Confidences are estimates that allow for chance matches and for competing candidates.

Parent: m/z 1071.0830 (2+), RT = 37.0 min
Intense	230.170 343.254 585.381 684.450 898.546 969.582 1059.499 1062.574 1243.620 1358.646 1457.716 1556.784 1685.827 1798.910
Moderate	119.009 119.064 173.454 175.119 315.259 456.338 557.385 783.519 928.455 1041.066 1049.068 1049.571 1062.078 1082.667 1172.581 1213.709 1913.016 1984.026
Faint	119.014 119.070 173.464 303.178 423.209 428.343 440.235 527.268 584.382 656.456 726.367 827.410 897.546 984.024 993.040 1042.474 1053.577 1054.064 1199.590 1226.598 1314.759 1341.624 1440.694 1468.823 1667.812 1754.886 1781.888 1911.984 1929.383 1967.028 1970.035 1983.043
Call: [TMT6plex]-IIEVVDAIMTTAQSHQR (prob. 99%)
Calculated mass: 2140.1513 Da
Error: +0.1 ppm
Intensity explained: 86%
Source protein: ATP-dependent 6-phosphofructokinase, platelet type (PFKP, Q01813)
Organism: Homo sapiens
Measured neutral mass: 2140.151 Da
Matched peaks: [(175.12, "y1"), (230.17, "intact tag"), (303.18, "y2"), (315.26, "a1"), (343.25, "b1"), (423.21, "y3-17"), (428.34, "a2"), (440.24, "y3"), (456.34, "b2"), (527.27, "y4"), (557.39, "a3"), (585.38, "b3"), (656.46, "a4"), (684.45, "b4"), (726.37, "y6"), (783.52, "b5"), (827.41, "y7"), (898.55, "b6"), (928.46, "y8"), (969.58, "b7"), (984.02, "b16^2"), (1042.47, "y9-17"), (1059.50, "y9"), (1062.08, "prec-18^2"), (1062.57, "prec-17^2"), (1082.67, "b8"), (1172.58, "y10"), (1213.71, "b9"), (1226.60, "y11-17"), (1243.62, "y11"), (1314.76, "b10"), (1341.62, "y12-17"), (1358.65, "y12"), (1440.69, "y13-17"), (1457.72, "y13"), (1468.82, "b12-18"), (1556.78, "y14"), (1667.81, "y15-18"), (1685.83, "y15"), (1781.89, "y16-17"), (1798.91, "y16"), (1967.03, "b16")]

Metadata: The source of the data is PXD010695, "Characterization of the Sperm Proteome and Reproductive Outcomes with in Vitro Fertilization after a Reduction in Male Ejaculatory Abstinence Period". The sample analysed here came from Homo sapiens. The sample: material: sperm from semen; clinical group: normal. Protein digestion was performed with trypsin. MS instrument: Orbitrap Fusion | fragmentation: HCD.